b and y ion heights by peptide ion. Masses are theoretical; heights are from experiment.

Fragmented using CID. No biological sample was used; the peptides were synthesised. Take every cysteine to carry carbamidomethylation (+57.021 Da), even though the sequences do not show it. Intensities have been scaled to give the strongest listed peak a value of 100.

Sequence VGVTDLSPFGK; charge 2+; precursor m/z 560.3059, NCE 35
```text
157.097/1 (b2)
204.134/3 (y2)
256.166/11 (b3)
268.147/1 (y5^2)
324.689/1 (y6^2)
351.203/2 (y3)
357.213/9 (b4)
382.203/1 (y7^2)
432.727/2 (y8^2)
448.255/38 (y4)
472.240/17 (b5)
482.261/26 (y9^2)
510.772/2 (y10^2)
535.287/54 (y5)
585.324/17 (b6)
648.372/35 (y6)
672.356/12 (b7)
763.398/53 (y7)
769.409/1 (b8)
864.446/100 (y8)
916.477/6 (b9)
963.515/12 (y9)
973.499/2 (b10)
1020.536/17 (y10)
```

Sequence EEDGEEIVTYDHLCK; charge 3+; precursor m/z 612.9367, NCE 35
```text
259.092/1 (b2)
279.147/1 (y4^2)
307.143/1 (y2)
336.660/1 (y5^2)
374.119/1 (b3)
418.192/7 (y6^2)
431.141/2 (b4)
468.716/23 (y7^2)
518.250/44 (y8^2)
557.286/5 (y4)
560.183/3 (b5)
574.792/31 (y9^2)
639.313/100 (y10^2)
672.313/5 (y5)
689.226/1 (b6)
703.835/21 (y11^2)
709.291/1 (b12^2)
732.345/32 (y12^2)
789.859/68 (y13^2)
802.310/1 (b7)
835.377/1 (y6)
845.849/1 (b14^2)
854.380/2 (y14^2)
901.379/1 (b8)
936.424/1 (y7)
1002.426/1 (b9)
1035.493/1 (y8)
1165.490/1 (b10)
1277.620/1 (y10)
```

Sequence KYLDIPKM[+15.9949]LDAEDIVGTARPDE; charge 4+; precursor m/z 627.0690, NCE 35
```text
203.128/1 (b3^2)
263.087/1 (y2)
286.841/1 (b7^3)
292.166/1 (b2)
294.143/1 (y5^2)
317.184/1 (b5^2)
335.853/2 (b8^3)
344.667/2 (y6^2)
360.140/8 (y3)
373.177/4 (y7^2)
373.547/4 (b9^3)
405.250/1 (b3)
411.890/1 (b10^3)
422.712/4 (y8^2)
429.758/1 (b7^2)
435.569/1 (b11^3)
478.583/1 (b12^3)
479.254/7 (y9^2)
503.276/2 (b8^2)
516.241/9 (y4)
520.277/4 (b4)
559.818/2 (b9^2)
587.278/17 (y5)
587.643/17 (b15^3)
592.621/4 (y16^3)
601.288/4 (y11^2)
606.650/11 (b16^3)
617.331/3 (b10^2)
633.361/6 (b5)
636.807/1 (y12^2)
640.333/11 (b17^3)
652.850/3 (b11^2)
662.666/1 (y18^3)
664.012/6 (b18^3)
688.326/8 (y6)
694.320/2 (y13^2)
730.413/4 (b6)
738.703/3 (y20^3)
745.348/36 (y7)
748.396/3 (b20^3)
750.862/5 (y14^2)
774.884/91 (b13^2)
786.739/41 (b21^3)
793.058/8 (y21^3)
824.380/3 (y15^2)
831.426/100 (b14^2)
844.416/5 (y8)
858.508/3 (b7)
880.961/17 (b15^2)
888.428/2 (y16^2)
909.471/6 (b16^2)
957.500/1 (y9)
993.496/1 (y18^2)
995.514/1 (b18^2)
1005.544/1 (b8)
1051.010/1 (y19^2)
1072.527/1 (y10)
1073.564/1 (b19^2)
1107.552/1 (y20^2)
1118.628/1 (b9)
1179.604/1 (b21^2)
1201.570/1 (y11)
1233.655/1 (b10)
1272.607/1 (y12)
1387.634/1 (y13)
1500.718/1 (y14)
```

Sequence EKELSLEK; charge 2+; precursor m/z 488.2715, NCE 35
```text
147.113/6 (y1)
250.639/1 (b4^2)
258.145/8 (b2)
276.155/7 (y2)
294.155/1 (b5^2)
295.181/1 (y5^2)
359.703/1 (y6^2)
387.187/10 (b3)
389.239/8 (y3)
415.219/3 (b7^2)
423.750/47 (y7^2)
476.271/34 (y4)
500.271/2 (b4)
587.304/1 (b5)
589.356/33 (y5)
700.388/7 (b6)
718.398/100 (y6)
829.430/10 (b7)
846.493/1 (y7)
```

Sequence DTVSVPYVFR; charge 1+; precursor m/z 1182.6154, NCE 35
```text
403.182/1 (b4)
421.256/1 (y3)
502.251/1 (b5)
584.319/1 (y4)
681.372/9 (y5)
762.367/1 (b7)
780.440/5 (y6)
861.435/1 (b8)
867.472/3 (y7)
966.541/3 (y8)
1008.504/1 (b9)
1067.588/100 (y9)
```

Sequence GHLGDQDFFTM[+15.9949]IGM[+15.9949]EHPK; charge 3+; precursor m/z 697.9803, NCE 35
```text
195.088/1 (b2)
240.614/1 (b5^2)
244.166/5 (y2)
308.172/12 (b3)
329.155/1 (y5^2)
357.666/2 (y6^2)
362.156/1 (b7^2)
365.193/1 (b4)
381.224/2 (y3)
414.208/2 (y7^2)
435.691/1 (b8^2)
480.220/3 (b5)
509.225/2 (b9^2)
510.267/5 (y4)
538.249/9 (y9^2)
559.749/2 (b10^2)
608.279/4 (b6)
611.783/8 (y10^2)
633.266/7 (b11^2)
657.302/6 (y5)
685.318/12 (y11^2)
714.324/22 (y6)
718.319/1 (b13^2)
723.306/8 (b7)
742.831/1 (y12^2)
791.837/3 (b14^2)
806.860/8 (y13^2)
827.408/12 (y7)
856.358/3 (b15^2)
864.374/3 (y14^2)
870.374/5 (b8)
892.885/78 (y15^2)
924.888/43 (b16^2)
949.427/100 (y16^2)
973.414/2 (b17^2)
974.443/8 (y8)
1017.442/7 (b9)
1075.491/7 (y9)
1118.490/2 (b10)
1222.559/2 (y10)
1265.526/4 (b11)
1369.628/1 (y11)
1378.610/1 (b12)
1435.631/1 (b13)
1582.667/1 (b14)
1711.709/1 (b15)
```